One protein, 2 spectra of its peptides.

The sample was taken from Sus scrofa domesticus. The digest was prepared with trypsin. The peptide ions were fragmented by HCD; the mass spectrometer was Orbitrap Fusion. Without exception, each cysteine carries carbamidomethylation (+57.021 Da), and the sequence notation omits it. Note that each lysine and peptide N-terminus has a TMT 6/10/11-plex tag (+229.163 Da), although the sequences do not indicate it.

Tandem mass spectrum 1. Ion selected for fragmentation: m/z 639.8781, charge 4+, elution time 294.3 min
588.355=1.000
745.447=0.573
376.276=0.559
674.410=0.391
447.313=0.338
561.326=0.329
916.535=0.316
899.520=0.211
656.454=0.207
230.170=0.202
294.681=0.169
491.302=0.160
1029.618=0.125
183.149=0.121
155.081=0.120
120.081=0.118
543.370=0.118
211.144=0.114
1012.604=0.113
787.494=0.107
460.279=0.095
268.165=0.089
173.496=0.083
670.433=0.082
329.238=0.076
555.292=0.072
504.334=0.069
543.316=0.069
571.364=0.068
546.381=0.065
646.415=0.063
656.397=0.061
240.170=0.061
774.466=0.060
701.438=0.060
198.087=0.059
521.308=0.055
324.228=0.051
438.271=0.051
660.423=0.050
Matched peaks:
120.081 → immonium F
155.081 → internal PG
183.149 → internal PL-CO
211.144 → internal PL
230.170 → whole tag
268.165 → internal PGL
294.681 → y3²⁺
324.228 → internal PLL
329.238 → b1
376.276 → y1
438.271 → internal PLLN
460.279 → b2
491.302 → y2
543.316 → b3-H2O
561.326 → b3
588.355 → y3
646.415 → a4
656.397 → b4-H2O
674.410 → b4
701.438 → y4
745.447 → b5
899.520 → b7
916.535 → y6
1012.604 → b8
1029.618 → y7
Match: VMTIAPGLFGTPLLNTLPDK
Match probability: 99%

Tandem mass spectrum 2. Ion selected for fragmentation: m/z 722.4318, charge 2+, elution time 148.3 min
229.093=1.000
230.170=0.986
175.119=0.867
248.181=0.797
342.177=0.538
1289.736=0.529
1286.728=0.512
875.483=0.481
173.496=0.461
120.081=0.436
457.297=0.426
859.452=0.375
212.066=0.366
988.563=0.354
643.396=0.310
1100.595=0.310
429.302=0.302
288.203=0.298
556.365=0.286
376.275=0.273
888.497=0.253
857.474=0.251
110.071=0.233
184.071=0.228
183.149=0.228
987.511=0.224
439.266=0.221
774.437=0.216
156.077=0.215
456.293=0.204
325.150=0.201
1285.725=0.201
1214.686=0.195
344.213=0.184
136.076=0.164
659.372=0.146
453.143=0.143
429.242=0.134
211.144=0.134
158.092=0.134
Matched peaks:
158.092 → y1-NH3
175.119 → y1
230.170 → whole tag
344.213 → b2
429.302 → a3
439.266 → y4-NH3
456.293 → y4
457.297 → b3
556.365 → b4
643.396 → b5
774.437 → b6
857.474 → b7-H2O
875.483 → b7
888.497 → y8
988.563 → b8
Match: GGIVSMTLPIAR
Match probability: 99%

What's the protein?
3-hydroxyacyl-CoA dehydrogenase type-2 (HSD17B10, A0A8D1WB63).

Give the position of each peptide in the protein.
GGIVSMTLPIAR (205-216), VMTIAPGLFGTPLLNTLPDK (225-244).

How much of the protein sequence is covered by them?
32 of 293 residues covered (11%).